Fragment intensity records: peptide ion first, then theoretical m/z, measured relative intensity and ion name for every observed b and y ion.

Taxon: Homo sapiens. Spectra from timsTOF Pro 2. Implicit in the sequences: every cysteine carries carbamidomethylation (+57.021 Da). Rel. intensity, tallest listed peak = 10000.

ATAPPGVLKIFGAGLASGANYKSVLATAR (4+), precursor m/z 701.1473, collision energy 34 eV
347.204 : 6582 y3 / 418.241 : 1266 y4 / 418.255 : 6836 b9²⁺ / 531.325 : 7720 y5 / 548.332 : 5444 b11²⁺ / 561.817 : 3164 y10²⁺ / 576.842 : 5444 b12²⁺ / 612.361 : 4937 b13²⁺ / 630.393 : 1519 y6 / 640.872 : 10000 b14²⁺ /
669.362 : 5063 y13²⁺ / 697.414 : 3672 b15²⁺ / 704.881 : 6709 y14²⁺ / 707.409 : 1519 b8 / 717.425 : 6328 y7 / 761.423 : 6328 y15²⁺ / 789.934 : 1898 y16²⁺ / 825.452 : 2659 y17²⁺ / 845.520 : 6455 y8 / 853.963 : 5063 y18²⁺ /
927.497 : 6836 y19²⁺ / 948.588 : 1266 b10 / 984.039 : 1519 y20²⁺ / 1008.584 : 3164 y9 / 1048.087 : 1266 y21²⁺ / 1193.664 : 1393 y11 / 1231.200 : 6328 y25²⁺ / 1337.717 : 5444 y13 / 1408.754 : 5190 y14

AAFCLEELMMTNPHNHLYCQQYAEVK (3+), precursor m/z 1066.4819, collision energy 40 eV
246.181 : 4761 y2 / 375.224 : 8413 y3 / 450.181 : 4919 b4 / 563.265 : 9365 b5 / 609.324 : 1746 y5 / 651.313 : 1746 y10²⁺ / 719.843 : 3650 y11²⁺ / 821.350 : 1746 b7 / 893.920 : 9048 y14²⁺ / 934.434 : 3967 b8 /
950.942 : 4919 y15²⁺ / 1001.465 : 10000 y16²⁺ / 1025.472 : 3491 y8 / 1065.474 : 1746 b9 / 1066.986 : 7300 y17²⁺ / 1189.048 : 5396 y19²⁺ / 1196.515 : 7461 b10 / 1253.569 : 1746 y20²⁺ / 1318.091 : 3333 y21²⁺ / 1374.633 : 5874 y22²⁺ /
1454.648 : 8569 y23²⁺

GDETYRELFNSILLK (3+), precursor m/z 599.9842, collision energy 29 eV
260.197 : 8931 y2 / 302.098 : 1964 b3 / 361.659 : 4822 b6²⁺ / 373.281 : 1964 y3 / 417.758 : 2142 y7²⁺ / 486.365 : 8931 y4 / 556.256 : 6431 b9²⁺ / 573.397 : 7681 y5 / 616.872 : 4644 y10²⁺ / 687.440 : 4644 y6 /
698.403 : 4106 y11²⁺ / 722.310 : 1964 b6 / 748.927 : 7144 y12²⁺ / 813.448 : 10000 y13²⁺ / 834.508 : 2142 y7 / 851.353 : 7500 b7 / 964.437 : 4644 b8 / 1111.505 : 4644 b9

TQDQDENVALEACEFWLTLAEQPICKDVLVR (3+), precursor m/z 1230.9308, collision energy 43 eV
345.140 : 10000 b3 / 473.199 : 2245 b4 / 717.269 : 10000 b6 / 930.380 : 2245 b8 / 1189.106 : 2245 y19²⁺ / 1224.624 : 4897 y20²⁺ / 1289.146 : 4284 y21²⁺ / 1345.688 : 4897 y22²⁺ / 1381.206 : 5305 y23²⁺ / 1430.740 : 2041 y24²⁺ /
1552.283 : 4489 y26²⁺

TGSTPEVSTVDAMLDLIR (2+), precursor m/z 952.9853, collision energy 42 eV
573.251 : 9629 b6 / 629.398 : 8149 y5 / 672.320 : 10000 b7 / 759.352 : 4629 b8 / 860.400 : 2222 b9 / 946.503 : 8887 y8 / 959.468 : 1852 b10 / 1146.619 : 3704 y10 / 1233.651 : 8149 y11 / 1332.719 : 1852 y12 /
1558.815 : 2222 y14